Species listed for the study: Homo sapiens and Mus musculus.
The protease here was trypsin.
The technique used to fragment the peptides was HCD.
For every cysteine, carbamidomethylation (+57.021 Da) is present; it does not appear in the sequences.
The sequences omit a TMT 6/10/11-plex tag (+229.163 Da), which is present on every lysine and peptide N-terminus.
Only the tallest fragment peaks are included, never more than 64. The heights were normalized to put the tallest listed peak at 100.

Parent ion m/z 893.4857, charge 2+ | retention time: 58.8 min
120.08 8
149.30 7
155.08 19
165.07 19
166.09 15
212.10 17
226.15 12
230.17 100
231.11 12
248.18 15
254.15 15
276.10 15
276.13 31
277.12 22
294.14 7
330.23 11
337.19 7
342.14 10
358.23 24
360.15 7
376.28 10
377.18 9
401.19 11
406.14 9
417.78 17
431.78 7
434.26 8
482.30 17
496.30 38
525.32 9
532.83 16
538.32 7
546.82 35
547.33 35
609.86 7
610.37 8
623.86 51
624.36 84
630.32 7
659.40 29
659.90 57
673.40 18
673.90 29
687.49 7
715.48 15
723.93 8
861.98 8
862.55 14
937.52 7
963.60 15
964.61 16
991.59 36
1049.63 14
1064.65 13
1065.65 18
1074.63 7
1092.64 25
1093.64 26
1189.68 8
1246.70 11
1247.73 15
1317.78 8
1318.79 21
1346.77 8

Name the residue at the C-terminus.
F (phenylalanine).

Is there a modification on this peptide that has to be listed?
Yes, this peptide carries oxidation on M9.

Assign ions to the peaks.
- 230.17: cleaved tag
- 623.86: b7++
- 991.59: b4+
- 547.33: b5++ 13C
- 546.82: b5++
- 276.13: y2-H2O+
- 673.90: b8++ 13C
- 1093.64: b5+ 13C
- 1092.64: b5+
- 358.23: b1+
- 277.12: y2-NH3+
- 673.40: b8++
- 964.61: a4+ 13C
- 166.09: y1+
- 963.60: a4+
- 254.15: int(PGV)
- 715.48: b2+
- 862.55: b3+
- 1064.65: a5+
- 330.23: a1+
- 401.19: int(PGVM(ox))
- 1246.70: b7+
- 377.18: y3-CH4SO+
- 120.08: imm(F)
- 1189.68: b6+
- 294.14: y2+
- 687.49: a2+
- 1074.63: b5-H2O+
- 630.32: y6-CH4SO+

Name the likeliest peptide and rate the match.
#1 QKFETPGVM(ox)QF	99%